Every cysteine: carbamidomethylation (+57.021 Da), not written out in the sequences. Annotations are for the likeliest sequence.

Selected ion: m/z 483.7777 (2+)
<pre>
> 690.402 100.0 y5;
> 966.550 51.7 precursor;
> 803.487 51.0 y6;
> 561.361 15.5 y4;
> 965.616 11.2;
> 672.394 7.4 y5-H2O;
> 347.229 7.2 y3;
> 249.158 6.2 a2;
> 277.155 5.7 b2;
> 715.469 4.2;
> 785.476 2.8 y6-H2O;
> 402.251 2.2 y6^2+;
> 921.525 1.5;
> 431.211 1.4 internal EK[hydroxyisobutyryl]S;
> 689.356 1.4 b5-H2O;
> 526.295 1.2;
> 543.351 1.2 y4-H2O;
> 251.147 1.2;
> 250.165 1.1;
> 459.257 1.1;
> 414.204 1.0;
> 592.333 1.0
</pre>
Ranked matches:
* YLEK[hydroxyisobutyryl]SIK | 90%
Chemical formula: C45H75N9O14; Calculated monoisotopic mass: 965.5433 Da; Mass error: -2.6 ppm; Explained intensity: 92%; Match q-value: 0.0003; Source protein: Neurolysin, mitochondrial (Nln, Q91YP2); Protein positions: 165-171; Order not fixed by the main ion series: S5-K7

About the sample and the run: The sample comes from Mus musculus. Experimental condition: material: kidney. Proteins were digested with trypsin. The spectra were recorded on timsTOF Pro. Fragments with a clear isotope pattern were recalculated as singly charged ions.